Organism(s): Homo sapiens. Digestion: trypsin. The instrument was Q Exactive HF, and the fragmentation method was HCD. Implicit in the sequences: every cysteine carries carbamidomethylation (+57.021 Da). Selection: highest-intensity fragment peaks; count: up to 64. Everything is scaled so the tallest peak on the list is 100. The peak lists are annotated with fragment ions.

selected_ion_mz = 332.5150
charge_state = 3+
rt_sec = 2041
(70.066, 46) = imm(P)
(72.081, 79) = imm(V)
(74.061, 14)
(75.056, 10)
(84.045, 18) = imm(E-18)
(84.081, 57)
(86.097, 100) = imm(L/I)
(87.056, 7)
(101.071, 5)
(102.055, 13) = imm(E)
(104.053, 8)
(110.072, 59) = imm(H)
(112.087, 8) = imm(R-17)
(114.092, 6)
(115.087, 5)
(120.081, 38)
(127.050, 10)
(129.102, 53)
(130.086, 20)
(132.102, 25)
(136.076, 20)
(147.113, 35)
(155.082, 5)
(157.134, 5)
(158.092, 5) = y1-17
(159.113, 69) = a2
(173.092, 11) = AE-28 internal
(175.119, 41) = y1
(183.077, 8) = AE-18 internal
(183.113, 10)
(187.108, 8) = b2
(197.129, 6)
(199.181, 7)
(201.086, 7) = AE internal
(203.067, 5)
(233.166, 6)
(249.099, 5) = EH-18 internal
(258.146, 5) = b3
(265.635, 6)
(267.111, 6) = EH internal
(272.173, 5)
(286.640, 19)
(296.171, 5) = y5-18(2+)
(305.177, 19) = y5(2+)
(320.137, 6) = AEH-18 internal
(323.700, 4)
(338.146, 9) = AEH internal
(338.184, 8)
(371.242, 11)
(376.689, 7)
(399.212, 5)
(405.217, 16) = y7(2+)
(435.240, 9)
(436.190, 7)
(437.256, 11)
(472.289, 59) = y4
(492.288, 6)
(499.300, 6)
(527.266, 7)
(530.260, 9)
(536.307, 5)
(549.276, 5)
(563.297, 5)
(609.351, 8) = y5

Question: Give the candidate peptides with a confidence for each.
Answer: SVAEHPLSR, 98%

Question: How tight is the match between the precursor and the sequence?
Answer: Error in ppm: +3.6 (calculated m/z 332.5138).

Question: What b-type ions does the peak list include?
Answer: b2 and b3.